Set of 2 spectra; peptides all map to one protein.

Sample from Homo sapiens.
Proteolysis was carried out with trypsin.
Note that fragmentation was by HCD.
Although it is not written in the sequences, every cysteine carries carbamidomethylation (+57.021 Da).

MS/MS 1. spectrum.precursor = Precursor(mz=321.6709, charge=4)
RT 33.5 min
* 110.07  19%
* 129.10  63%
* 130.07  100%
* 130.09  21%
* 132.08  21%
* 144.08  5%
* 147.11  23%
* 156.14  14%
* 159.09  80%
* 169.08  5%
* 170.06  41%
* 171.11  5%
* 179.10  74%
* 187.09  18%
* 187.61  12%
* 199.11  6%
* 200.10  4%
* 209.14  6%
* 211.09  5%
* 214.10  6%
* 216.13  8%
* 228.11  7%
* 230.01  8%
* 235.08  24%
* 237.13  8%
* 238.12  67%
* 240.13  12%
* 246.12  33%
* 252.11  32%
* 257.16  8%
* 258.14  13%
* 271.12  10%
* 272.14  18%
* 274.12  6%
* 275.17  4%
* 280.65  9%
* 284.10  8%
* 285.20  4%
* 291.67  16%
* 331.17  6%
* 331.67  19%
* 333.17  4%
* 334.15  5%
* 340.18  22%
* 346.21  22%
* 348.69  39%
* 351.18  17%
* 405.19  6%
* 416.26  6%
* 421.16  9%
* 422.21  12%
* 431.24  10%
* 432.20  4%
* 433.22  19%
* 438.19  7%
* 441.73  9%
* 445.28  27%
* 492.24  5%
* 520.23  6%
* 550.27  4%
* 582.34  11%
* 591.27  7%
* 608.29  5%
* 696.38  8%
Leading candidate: KSWWNHVAQK
P(correct): 0.99
Ions assigned:
  110.07 immonium H
  129.10 y1-H2O
  130.09 y1-NH3
  147.11 y1
  159.09 immonium W
  199.11 b2-NH3
  216.13 b2
  257.16 y2-H2O
  258.14 y2-NH3
  275.17 y2
  291.67 y5^2
  340.18 y6-NH3^2
  346.21 y3
  348.69 y6^2
  351.18 internal NHV
  422.21 internal NHVA
  433.22 y7-NH3^2
  438.19 internal WNH
  441.73 y7^2
  445.28 y4
  582.34 y5
  696.38 y6

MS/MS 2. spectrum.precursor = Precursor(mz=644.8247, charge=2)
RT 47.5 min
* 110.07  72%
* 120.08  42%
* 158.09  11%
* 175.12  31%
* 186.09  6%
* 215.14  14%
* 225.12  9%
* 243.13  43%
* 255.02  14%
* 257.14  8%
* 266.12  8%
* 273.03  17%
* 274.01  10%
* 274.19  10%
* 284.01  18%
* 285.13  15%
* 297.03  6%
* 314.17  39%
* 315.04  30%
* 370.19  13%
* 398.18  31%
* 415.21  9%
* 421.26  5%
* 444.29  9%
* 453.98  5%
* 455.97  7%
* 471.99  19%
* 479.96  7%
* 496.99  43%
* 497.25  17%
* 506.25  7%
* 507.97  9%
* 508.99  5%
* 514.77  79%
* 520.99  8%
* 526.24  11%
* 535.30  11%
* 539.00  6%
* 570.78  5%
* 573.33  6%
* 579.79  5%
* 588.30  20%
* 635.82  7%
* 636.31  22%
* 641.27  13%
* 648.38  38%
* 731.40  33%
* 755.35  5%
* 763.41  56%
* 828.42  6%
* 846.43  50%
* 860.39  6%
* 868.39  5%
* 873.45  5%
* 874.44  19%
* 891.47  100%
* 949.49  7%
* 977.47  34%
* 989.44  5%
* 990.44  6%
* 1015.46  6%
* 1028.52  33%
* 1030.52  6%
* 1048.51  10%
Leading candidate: (ac)-AFHQDLNFVR
P(correct): 0.99
Ions assigned:
  110.07 immonium H
  120.08 immonium F
  158.09 y1-NH3
  175.12 y1
  257.14 internal FH-CO
  266.12 internal HQ
  274.19 y2
  285.13 internal FH
  370.19 a3
  398.18 b3
  421.26 y3
  506.25 y8-NH3^2
  514.77 y8^2
  526.24 b4
  535.30 y4
  579.79 y9-NH3^2
  588.30 y9^2
  635.82 precursor-H2O^2
  636.31 precursor-NH3^2
  641.27 b5
  648.38 y5
  763.41 y6
  868.39 b7
  873.45 y7-H2O
  874.44 y7-NH3
  891.47 y7
  1015.46 b8
  1028.52 y8

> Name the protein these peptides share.
Fatty acid desaturase 3 (FADS3, Q9Y5Q0).

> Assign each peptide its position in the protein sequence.
AFHQDLNFVR (76-85), KSWWNHVAQK (192-201).

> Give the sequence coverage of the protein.
20 out of 445 residues (4%).